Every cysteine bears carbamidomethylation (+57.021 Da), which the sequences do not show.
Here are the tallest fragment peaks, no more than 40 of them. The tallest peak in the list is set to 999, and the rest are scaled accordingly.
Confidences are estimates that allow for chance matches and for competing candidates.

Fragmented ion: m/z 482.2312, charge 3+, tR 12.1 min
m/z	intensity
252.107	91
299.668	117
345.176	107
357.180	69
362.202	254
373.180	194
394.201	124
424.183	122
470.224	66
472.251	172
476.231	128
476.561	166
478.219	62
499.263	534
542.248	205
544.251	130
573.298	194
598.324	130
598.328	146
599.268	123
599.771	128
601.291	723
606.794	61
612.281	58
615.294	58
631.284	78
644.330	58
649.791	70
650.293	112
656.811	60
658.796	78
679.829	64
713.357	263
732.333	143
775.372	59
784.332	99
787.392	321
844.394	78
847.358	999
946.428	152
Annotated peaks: 362.202 (y3 +NTK) | 499.263 (y4 +H) | 598.328 (y5 +V) | 299.668 (y5++) | 713.357 (y6 +D) | 357.180 (y6++) | 844.394 (y7 +M) | 373.180 (b3 +SER) | 472.251 (b4 +V) | 601.291 (b5 +E) | 732.333 (b6 +M) | 847.358 (b7 +D) | 424.183 (b7++) | 946.428 (b8 +V) | 542.248 (b9++ +H) | 599.268 (b10++ +N) | 649.791 (b11++ +T) | 345.176 (y3-NH3) | 478.219 (y8-H2O++) | 573.298 (a5) | 476.231 (prec-H2O+++) | 476.561 (prec-NH3+++) | 252.107 (internal HN) | 599.771 (b10++ isotope)
Proposed peptide: SERVEMDVHNTK
Confidence: almost certain, 99%
Mods: none
Chemical formula: C58H97N19O22S
Backbone bonds with an ion: 9 of 11
Order not fixed by the main ion series: S1-R3

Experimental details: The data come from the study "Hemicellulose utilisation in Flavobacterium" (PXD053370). Biological source: Flavobacterium sp. F52. Sample details: strain: DSM2064 (UW101); material: whole cells; medium: minimal A medium with glucose. Protease for the digest: trypsin. Spectra from Orbitrap Fusion.